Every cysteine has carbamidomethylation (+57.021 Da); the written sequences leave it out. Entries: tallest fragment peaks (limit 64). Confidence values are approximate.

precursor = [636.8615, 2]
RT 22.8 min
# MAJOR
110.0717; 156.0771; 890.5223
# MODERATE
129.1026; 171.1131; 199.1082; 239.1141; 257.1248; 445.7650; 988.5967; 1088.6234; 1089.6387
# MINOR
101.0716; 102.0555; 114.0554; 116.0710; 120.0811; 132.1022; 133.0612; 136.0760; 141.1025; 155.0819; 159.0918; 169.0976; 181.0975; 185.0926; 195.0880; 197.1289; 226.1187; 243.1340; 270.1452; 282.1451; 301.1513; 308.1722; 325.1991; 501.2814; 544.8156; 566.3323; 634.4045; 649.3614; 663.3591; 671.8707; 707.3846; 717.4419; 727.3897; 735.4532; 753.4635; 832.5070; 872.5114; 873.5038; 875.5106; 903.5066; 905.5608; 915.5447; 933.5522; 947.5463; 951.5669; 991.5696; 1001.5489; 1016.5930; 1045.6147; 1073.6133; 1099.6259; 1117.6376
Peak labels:
156.0771 y1
257.1248 y2
566.3323 y5
890.5223 y8
445.7650 y8²⁺
991.5696 y9
1088.6234 y10
544.8156 y10²⁺
114.0554 b1
185.0926 b2
282.1451 b3
707.3846 b7
903.5066 b9
1016.5930 b10
1117.6376 b11
239.1141 y2-H2O
872.5114 y8-H2O
873.5038 y8-NH3
1099.6259 b11-H2O
875.5106 a9
988.5967 a10
1089.6387 a11
141.1025 internal AP-CO
169.0976 internal AP
171.1131 internal PT-CO
181.0975 internal PT-H2O
197.1289 internal PV
199.1082 internal PT
270.1452 internal APT
325.1991 internal PAR
634.4045 internal PARPVL
110.0717 H immonium
Top candidate: (ac)-AAPTPARPVLTH, 0.90
Formula: C57H93N17O16
Precursor mass error: +7.7 ppm
Intensity explained: 75%
Backbone bonds with an ion: 8 of 11
Measured neutral mass: 1271.708 Da
Residues the ladder does not order: P5-R7, P8-V9

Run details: Sample organism: Homo sapiens. The sample: strain: EBV-transformed B-lymphoblastoid cell line; material: cells; medium: RPMI with 10% fetal calf serum; extract: HLA-DQ bound peptides, anti-DQ affinity purification and acid elution; method: nano-LC C18, Q Exactive data-dependent acquisition, positive mode. Precursors were fragmented using HCD.